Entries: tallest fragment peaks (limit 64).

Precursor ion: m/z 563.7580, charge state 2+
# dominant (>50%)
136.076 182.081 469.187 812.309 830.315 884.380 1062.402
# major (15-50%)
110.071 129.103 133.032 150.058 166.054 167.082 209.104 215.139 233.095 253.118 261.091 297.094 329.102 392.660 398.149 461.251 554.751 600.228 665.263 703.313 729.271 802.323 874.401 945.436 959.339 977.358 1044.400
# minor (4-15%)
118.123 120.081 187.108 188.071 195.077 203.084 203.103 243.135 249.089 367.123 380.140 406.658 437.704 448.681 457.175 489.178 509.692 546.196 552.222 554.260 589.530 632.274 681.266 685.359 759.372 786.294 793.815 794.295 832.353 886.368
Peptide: LEKQMEDAY (95%)
Mods: none; Theoretical neutral mass: 1125.5012 Da; Error: +0.2 ppm; Matched intensity: 23%; Source protein: Uncharacterized protein NKAPD1 (NKAPD1, Q6ZUT1); Taxon: Homo sapiens; Precursor neutral mass: 1125.501 Da
Peaks accounted for: 136.076: Y immonium; 182.081: y1; 215.139: a2; 243.135: b2; 253.118: y2; 437.704: b7^2+; 554.751: parent-18^2+; 759.372: b6; 874.401: b7; 884.380: y7; 945.436: b8
Further peaks fit a co-eluting peptide: MEHAMETM[+15.9949]M [z=2] - 150.058: y1; 261.091: b2; 297.094: y2; 398.149: b3; 469.187: b4; 600.228: b5; 729.271: b6; 830.315: b7; 977.358: b8

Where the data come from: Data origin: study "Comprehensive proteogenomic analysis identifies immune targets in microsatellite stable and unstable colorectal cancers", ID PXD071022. The sample derives from Homo sapiens. Conditions of this sample: material: primary tumor tissue (large intestine); clinical group: colorectal adenocarcinoma; extract: HLA class I peptides (W6/32 immunoprecipitation). No digest: the peptides were measured without adding a protease. Instrument | Orbitrap Ascend.